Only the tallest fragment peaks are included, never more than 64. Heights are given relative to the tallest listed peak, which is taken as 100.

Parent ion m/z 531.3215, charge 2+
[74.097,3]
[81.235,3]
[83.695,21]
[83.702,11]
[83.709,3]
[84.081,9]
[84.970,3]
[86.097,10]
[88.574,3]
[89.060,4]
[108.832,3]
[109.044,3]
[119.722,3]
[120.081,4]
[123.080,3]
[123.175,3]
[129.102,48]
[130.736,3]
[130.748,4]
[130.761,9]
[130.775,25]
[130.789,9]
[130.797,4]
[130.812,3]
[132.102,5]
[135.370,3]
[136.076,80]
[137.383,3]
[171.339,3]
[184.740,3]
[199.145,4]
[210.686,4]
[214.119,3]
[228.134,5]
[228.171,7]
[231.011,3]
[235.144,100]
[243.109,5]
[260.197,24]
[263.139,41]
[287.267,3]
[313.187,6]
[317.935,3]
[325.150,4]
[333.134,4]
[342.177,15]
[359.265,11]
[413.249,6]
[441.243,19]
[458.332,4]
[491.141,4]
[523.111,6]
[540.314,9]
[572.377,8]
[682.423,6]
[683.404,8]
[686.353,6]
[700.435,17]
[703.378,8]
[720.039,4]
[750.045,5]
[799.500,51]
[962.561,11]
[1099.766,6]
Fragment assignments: K-NH3 immonium (84.081); L/I immonium (86.097); y1 (132.102); Y immonium (136.076); int VV (199.145); int NV (214.119); int VQ (228.134); int VK (228.171); a2 (235.144); int QN (243.109); y2 (260.197); b2 (263.139); int NVV (313.187); int VQN (342.177); y3 (359.265); int VQNV (441.243); y4 (458.332); y5 (572.377); y6-NH3 (683.404); b6-NH3 (686.353); y6 (700.435); b6 (703.378); y7 (799.500); y8 (962.561)
Putative peptide: VYVQNVVKL
Estimated probability: 0.99
Mods: none
Error: +0.3 ppm
Matched intensity: 64%
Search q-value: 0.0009
Protein: AP-3 complex subunit delta-1 (AP3D1, O14617)
Location: 521-529
Observed mass: 1060.628 Da

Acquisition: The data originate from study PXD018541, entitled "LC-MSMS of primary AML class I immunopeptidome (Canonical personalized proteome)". organism=Homo sapiens. Sample details: material: leukemic blasts; clinical group: acute myeloid leukemia; extract: MHC class I peptides. No digest: the peptides were measured without adding a protease. The mass spectrometer was Q Exactive HF.